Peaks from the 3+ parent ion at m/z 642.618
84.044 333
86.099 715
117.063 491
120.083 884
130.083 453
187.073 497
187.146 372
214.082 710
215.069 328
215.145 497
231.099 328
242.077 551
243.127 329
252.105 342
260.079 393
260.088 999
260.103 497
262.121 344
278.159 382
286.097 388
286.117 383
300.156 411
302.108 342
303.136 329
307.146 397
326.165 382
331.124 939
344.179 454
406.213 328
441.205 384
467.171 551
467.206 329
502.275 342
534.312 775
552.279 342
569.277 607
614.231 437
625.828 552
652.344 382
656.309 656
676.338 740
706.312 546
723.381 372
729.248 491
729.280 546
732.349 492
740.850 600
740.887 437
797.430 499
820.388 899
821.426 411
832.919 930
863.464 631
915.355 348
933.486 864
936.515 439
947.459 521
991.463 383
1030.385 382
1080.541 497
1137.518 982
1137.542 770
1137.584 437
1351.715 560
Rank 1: ELLNVTPEDWDFC(+57.02)C(+57.02)K, probability 90%
Formula: C84H124N20O28S2
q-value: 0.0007
Neutral mass: 1924.832 Da
Order not shown by the fragments: E1-E8, C14-K15
Peak assignments: 84.04 (imm E-H2O), 86.10 (imm L/I), 120.08 (imm F), 215.15 (a2), 307.15 (y2), 467.17 (y3), 614.23 (y4), 729.28 (y5), 915.36 (y6), 1030.39 (y7)

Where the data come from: The sample was obtained from Homo sapiens. Tryptic peptides from 4 µg cell lysate, injected onto 2 m monolithic silica C18 capillary column (100 µm i.d.), 8 h gradient at 500 nL/min, TripleTOF 5600. The proteins had been digested by trypsin. Measurements were performed with TripleTOF 5600 as the instrument.